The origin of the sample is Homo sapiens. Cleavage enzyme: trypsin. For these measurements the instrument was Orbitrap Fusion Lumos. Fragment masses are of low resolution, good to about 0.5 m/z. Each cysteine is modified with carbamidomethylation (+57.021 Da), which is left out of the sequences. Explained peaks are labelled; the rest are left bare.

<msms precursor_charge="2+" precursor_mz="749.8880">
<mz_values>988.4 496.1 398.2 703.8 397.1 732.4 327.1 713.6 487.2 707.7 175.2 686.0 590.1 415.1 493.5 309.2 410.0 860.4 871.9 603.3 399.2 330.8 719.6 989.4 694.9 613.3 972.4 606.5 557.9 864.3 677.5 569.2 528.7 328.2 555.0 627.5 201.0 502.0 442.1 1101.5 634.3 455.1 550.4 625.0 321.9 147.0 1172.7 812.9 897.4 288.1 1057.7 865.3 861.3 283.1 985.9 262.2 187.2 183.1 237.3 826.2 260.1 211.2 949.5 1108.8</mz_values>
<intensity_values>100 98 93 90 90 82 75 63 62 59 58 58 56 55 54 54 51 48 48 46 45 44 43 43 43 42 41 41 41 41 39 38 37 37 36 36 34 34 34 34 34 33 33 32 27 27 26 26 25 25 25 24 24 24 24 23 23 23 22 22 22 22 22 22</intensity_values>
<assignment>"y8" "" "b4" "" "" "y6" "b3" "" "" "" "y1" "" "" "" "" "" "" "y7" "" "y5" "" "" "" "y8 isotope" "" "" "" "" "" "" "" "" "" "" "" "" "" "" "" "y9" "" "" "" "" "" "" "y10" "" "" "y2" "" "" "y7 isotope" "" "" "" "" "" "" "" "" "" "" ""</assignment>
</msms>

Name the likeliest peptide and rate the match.
* (-17.03)-QSQALQQELAMLR	99%

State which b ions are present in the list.
b3 and b4.